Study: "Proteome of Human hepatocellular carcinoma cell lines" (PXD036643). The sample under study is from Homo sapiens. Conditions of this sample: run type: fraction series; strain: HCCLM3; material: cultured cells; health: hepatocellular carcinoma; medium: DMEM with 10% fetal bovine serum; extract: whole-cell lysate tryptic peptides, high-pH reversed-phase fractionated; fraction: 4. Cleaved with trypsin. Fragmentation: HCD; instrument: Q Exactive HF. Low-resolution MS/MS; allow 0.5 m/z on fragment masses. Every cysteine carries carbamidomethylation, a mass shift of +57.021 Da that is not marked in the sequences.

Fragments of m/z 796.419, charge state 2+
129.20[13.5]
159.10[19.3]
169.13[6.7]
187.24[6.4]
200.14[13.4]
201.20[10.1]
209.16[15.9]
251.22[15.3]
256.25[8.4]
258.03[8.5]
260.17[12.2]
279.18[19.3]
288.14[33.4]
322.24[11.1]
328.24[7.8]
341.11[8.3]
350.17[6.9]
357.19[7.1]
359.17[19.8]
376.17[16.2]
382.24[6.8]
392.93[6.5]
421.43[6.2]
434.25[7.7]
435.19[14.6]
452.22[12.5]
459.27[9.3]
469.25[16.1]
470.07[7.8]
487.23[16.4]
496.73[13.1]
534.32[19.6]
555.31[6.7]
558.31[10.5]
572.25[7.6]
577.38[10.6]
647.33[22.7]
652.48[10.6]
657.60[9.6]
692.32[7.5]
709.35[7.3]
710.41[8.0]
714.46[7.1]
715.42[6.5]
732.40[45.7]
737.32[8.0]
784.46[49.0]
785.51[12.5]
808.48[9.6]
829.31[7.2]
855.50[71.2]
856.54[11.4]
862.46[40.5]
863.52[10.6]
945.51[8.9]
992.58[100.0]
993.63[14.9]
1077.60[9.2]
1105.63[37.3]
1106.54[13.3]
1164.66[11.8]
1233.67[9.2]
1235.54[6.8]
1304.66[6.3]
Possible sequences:
- TGEAQIHAHLVRPY (prob. 99%)
PTMs: none
Elemental formula: C71H110N22O20
Calculated monoisotopic mass: 1590.8267 Da
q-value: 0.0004
Measured neutral mass: 1590.823 Da
Cleavage: one end was not made by the enzyme
Peaks accounted for: 159.10 = b2; 260.17 = a3; 279.18 = y2; 288.14 = b3; 341.11 = b4-H2O; 359.17 = b4; 435.19 = y3; 459.27 = a5; 469.25 = b5-H2O; 487.23 = b5; 496.73 = y8++; 534.32 = y4; 572.25 = a6; 647.33 = y5; 657.60 = b12++; 709.35 = a7; 737.32 = b7; 784.46 = y6; 785.51 = y6 iso1; 808.48 = b8; 855.50 = y7; 856.54 = y7 iso1; 945.51 = b9; 992.58 = y8; 993.63 = y8 iso1; 1105.63 = y9; 1106.54 = y9 iso1; 1233.67 = y10; 1304.66 = y11